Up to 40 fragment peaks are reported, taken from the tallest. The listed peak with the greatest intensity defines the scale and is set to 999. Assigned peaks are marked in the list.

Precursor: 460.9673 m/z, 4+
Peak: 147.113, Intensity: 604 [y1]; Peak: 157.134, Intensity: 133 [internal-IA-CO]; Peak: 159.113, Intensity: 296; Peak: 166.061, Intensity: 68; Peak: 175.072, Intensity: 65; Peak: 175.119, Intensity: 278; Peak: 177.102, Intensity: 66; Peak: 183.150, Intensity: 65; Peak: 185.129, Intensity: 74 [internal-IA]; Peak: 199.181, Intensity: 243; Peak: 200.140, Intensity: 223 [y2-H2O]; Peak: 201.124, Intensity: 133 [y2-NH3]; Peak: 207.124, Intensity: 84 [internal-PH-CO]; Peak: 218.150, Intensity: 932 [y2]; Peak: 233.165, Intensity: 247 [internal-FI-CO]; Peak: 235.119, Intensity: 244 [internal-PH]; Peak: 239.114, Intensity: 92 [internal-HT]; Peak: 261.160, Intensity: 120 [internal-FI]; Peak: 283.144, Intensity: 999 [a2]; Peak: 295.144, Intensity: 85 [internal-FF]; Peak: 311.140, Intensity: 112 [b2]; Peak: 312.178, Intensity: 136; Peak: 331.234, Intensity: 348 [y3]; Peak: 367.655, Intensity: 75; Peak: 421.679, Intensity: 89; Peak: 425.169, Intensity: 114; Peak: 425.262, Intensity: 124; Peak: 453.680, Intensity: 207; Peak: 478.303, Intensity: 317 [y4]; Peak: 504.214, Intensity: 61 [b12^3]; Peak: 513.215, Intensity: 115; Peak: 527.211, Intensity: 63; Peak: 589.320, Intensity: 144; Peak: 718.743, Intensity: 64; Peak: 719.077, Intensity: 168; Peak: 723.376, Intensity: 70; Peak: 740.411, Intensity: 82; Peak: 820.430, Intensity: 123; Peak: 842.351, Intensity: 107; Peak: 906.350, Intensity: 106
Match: FYPHTHNM(+15.99)DGFFIAK (high)
Modified residues: oxidation on M8
Monoisotopic mass: 1839.8403 Da
Intensity explained: 63%
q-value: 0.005
Protein: 28S rRNA (cytosine(4447)-C(5))-methyltransferase (NOP2, P46087)
Protein positions: 569-583
Taxon: Homo sapiens
Neutral mass: 1839.840 Da
Stretches of unproven order: F1-Y2, P3-F11

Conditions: organism=Homo sapiens. Conditions of this sample: strain: HEK293T expressing RUNX1-Clu-Myc; genotype: overexpression of RUNX1-Clu-Myc; treatment: MG132 then Lanatoside C; dose: MG132 5 µM; time: MG132 1 h, then Lanatoside C 6 h. Digest: trypsin. Acquisition: HCD on Orbitrap Fusion Lumos.